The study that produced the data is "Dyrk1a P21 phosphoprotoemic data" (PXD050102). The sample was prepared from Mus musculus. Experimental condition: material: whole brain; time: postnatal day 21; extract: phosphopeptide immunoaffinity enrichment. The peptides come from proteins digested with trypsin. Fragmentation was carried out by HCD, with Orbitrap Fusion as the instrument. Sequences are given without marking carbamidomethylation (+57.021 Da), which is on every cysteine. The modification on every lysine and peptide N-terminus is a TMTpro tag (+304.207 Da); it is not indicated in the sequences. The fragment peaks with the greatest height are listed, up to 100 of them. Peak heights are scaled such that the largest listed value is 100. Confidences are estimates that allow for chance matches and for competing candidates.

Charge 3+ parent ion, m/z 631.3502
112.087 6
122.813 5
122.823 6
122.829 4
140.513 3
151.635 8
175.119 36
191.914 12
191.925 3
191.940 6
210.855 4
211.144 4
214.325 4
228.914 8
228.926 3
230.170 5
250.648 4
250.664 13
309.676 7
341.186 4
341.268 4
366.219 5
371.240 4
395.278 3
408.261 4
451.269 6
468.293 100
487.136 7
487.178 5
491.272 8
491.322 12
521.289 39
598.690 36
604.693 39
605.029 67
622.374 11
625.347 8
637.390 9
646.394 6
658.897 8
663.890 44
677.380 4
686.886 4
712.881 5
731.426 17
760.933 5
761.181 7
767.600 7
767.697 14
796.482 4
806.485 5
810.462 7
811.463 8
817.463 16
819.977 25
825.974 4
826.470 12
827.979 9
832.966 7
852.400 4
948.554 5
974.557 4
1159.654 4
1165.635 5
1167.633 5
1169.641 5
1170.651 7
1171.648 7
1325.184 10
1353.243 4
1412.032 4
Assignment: SEPLVSGIRT(+79.97)PPVR 0.98
Mods: phosphorylation on T10; Calculated monoisotopic mass: 1891.0253 Da; Error: +1.8 ppm; Backbone bonds with an ion: 7 of 13; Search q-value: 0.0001; Protein match: Phosphatase and actin regulator 3 (Phactr3, Q8BYK5); Position in protein: 49-62; Taxon: Mus musculus; Order not fixed by the main ion series: S1-E2, P3-L4, V5-G7, I8-R9, P12-V13
Peaks accounted for: y1 = 175.119, y3 = 371.240, y4 = 468.293, b2 = 521.289, b4 = 731.426, b7 = 974.557, b9++ = 622.374, b10++ = 712.881, y4-NH3 = 451.269, y12-H3PO4++ = 637.390, y12-H2O++ = 677.380, b10-H3PO4++ = 663.890, precursor-H3PO4+++ = 598.690, precursor-H2O+++ = 625.347, internal PL = 211.144, imm R-NH3 = 112.087